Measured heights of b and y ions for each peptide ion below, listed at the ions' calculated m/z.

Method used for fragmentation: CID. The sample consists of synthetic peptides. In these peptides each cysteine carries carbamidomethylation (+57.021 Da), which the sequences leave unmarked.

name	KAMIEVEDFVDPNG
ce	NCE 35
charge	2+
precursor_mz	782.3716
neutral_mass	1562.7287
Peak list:
287.135: 3301 y3; 401.212: 200 b7(2+); 402.162: 2900 y4; 444.264: 500 b4; 501.230: 400 y5;
532.260: 200 b9(2+); 573.307: 800 b5; 639.308: 300 b11(2+); 648.299: 1500 y6; 672.375: 2100 b6;
687.834: 700 b12(2+); 744.856: 1899 b13(2+); 763.326: 1200 y7; 801.417: 1300 b7; 892.368: 1300 y8;
916.444: 1100 b8; 991.437: 700 y9; 1063.513: 1100 b9; 1120.479: 600 y10; 1162.581: 7402 b10;
1233.563: 200 y11; 1277.608: 10000 b11

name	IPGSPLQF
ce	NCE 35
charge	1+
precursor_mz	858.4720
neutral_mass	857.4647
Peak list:
294.145: 1200 y2; 355.198: 600 b4; 407.229: 200 y3; 452.250: 2300 b5; 504.282: 7598 y4;
565.334: 1899 b6; 591.314: 900 y5; 648.335: 1600 y6; 693.393: 8301 b7; 745.388: 10000 y7

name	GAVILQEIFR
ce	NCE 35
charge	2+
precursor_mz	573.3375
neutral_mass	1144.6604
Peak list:
175.119: 900 y1; 228.134: 2700 b3; 322.187: 6699 y2; 341.218: 3899 b4; 346.690: 200 y5(2+);
403.232: 400 y6(2+); 435.271: 2400 y3; 454.302: 5498 b5; 459.774: 3701 y7(2+); 509.308: 3401 y8(2+);
544.827: 3799 y9(2+); 564.314: 6299 y4; 582.361: 600 b6; 692.373: 10000 y5; 711.404: 2000 b7;
805.457: 9902 y6; 824.488: 6499 b8; 918.541: 5000 y7; 971.556: 2700 b9; 1017.609: 200 y8

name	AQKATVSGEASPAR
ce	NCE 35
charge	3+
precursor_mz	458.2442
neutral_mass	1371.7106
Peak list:
172.108: 500 y3(2+); 175.119: 400 y1; 200.103: 900 b2; 215.624: 300 y4(2+); 246.156: 400 y2;
251.143: 400 y5(2+); 300.179: 300 b6(2+); 315.664: 500 y6(2+); 328.198: 400 b3; 343.209: 4900 y3;
344.175: 2000 y7(2+); 372.206: 1000 b8(2+); 387.691: 2200 y8(2+); 399.235: 500 b4; 430.241: 10000 y4;
437.225: 9702 y9(2+); 472.246: 3701 b10(2+); 487.749: 300 y10(2+); 500.283: 700 b5; 501.278: 7998 y5;
515.762: 1300 b11(2+); 523.267: 300 y11(2+); 564.288: 600 b12(2+); 587.315: 3999 y12(2+); 599.351: 3601 b6;
630.321: 1400 y6; 651.344: 300 y13(2+); 686.383: 1600 b7; 687.342: 1600 y7; 743.405: 600 b8;
774.374: 500 y8; 872.447: 600 b9; 873.442: 300 y9; 943.484: 200 b10

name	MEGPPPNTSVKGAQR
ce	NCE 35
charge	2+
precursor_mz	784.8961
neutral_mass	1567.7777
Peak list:
303.178: 200 y2; 318.112: 200 b3; 374.215: 100 y3; 415.165: 200 b4; 431.236: 1300 y4;
512.217: 300 b5; 529.291: 300 y10(2+); 559.331: 1100 y5; 569.782: 400 b11(2+); 577.817: 2800 y11(2+);
626.344: 5200 y12(2+); 633.811: 100 b13(2+); 654.855: 10000 y13(2+); 658.399: 500 y6; 719.376: 600 y14(2+);
723.313: 300 b7; 745.432: 1400 y7; 824.361: 100 b8; 846.479: 1100 y8; 911.393: 100 b9;
960.522: 200 y9; 1010.461: 200 b10; 1057.575: 2400 y10; 1138.556: 400 b11; 1154.628: 3301 y11;
1251.680: 200 y12; 1266.615: 200 b13; 1308.702: 400 y13; 1394.673: 300 b14

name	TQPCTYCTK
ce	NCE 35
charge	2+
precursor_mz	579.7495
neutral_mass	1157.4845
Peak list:
230.114: 2600 b2; 465.196: 5200 y7(2+); 571.254: 2800 y4; 929.386: 10000 y7; 1012.386: 100 b8

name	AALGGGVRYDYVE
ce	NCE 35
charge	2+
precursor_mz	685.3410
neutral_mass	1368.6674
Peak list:
247.129: 900 y2; 256.166: 200 b3; 313.187: 200 b4; 341.703: 200 b8(2+); 370.208: 200 b5;
410.192: 500 y3; 427.230: 300 b6; 480.749: 400 b10(2+); 500.740: 100 y8(2+); 525.219: 200 y4;
526.298: 1200 b7; 529.251: 400 y9(2+); 557.762: 200 y10(2+); 562.280: 5000 b11(2+); 611.814: 10000 b12(2+);
614.304: 1899 y11(2+); 649.822: 300 y12(2+); 844.384: 1400 y6; 845.463: 1000 b9; 943.452: 300 y7;
960.490: 1600 b10; 1000.473: 500 y8; 1057.495: 700 y9; 1114.516: 1300 y10; 1123.553: 5098 b11;
1222.621: 2300 b12

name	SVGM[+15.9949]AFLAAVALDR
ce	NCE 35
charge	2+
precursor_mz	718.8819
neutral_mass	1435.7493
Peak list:
244.129: 300 b3; 290.146: 1300 y2; 391.165: 900 b4; 403.230: 2800 y3; 462.202: 1100 b5;
474.267: 10000 y4; 573.336: 5200 y5; 597.321: 800 y11(2+); 609.270: 1899 b6; 625.832: 6001 y12(2+);
644.373: 7900 y6; 675.366: 200 y13(2+); 715.410: 300 y7; 793.391: 2100 b8; 828.494: 8301 y8;
864.428: 1700 b9; 963.497: 3201 b10; 975.562: 7100 y9; 1034.534: 1500 b11; 1046.599: 5098 y10;
1147.618: 1100 b12; 1193.635: 300 y11; 1250.656: 2200 y12; 1262.645: 600 b13

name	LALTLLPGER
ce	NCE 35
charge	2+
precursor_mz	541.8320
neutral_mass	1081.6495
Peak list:
185.128: 600 b2; 286.164: 200 y5(2+); 298.213: 800 b3; 361.183: 200 y3; 399.260: 1899 b4;
449.771: 2400 y8(2+); 458.236: 10000 y4; 485.290: 400 y9(2+); 512.344: 4600 b5; 571.320: 9399 y5;
625.428: 5400 b6; 684.404: 3601 y6; 722.481: 200 b7; 785.452: 3401 y7; 898.536: 1600 y8;
908.545: 100 b9; 969.573: 100 y9

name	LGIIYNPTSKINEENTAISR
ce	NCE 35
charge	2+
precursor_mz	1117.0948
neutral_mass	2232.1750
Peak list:
375.235: 200 y3; 397.281: 200 b4; 446.272: 400 y4; 544.311: 800 b10(2+); 547.320: 300 y5;
560.344: 300 b5; 657.874: 1801 b12(2+); 661.363: 1200 y6; 674.387: 600 b6; 681.355: 200 y12(2+);
722.396: 200 b13(2+); 731.878: 400 y13(2+); 771.440: 500 b7; 780.405: 700 y14(2+); 790.405: 2000 y7;
837.426: 2200 y15(2+); 872.488: 100 b8; 919.448: 4399 y8; 959.520: 300 b9; 975.500: 2300 y17(2+);
986.523: 300 b18(2+); 1032.042: 400 y18(2+); 1033.491: 4600 y9; 1060.553: 800 y19(2+); 1087.615: 1000 b10;
1146.575: 4099 y10; 1200.699: 1200 b11; 1274.670: 1700 y11; 1314.742: 500 b12; 1361.702: 1899 y12;
1443.784: 900 b13; 1462.750: 1000 y13; 1559.802: 10000 y14; 1572.827: 500 b14; 1673.845: 2600 y15;
1836.909: 900 y16; 1858.954: 100 b17; 1949.993: 100 y17; 1972.039: 200 b18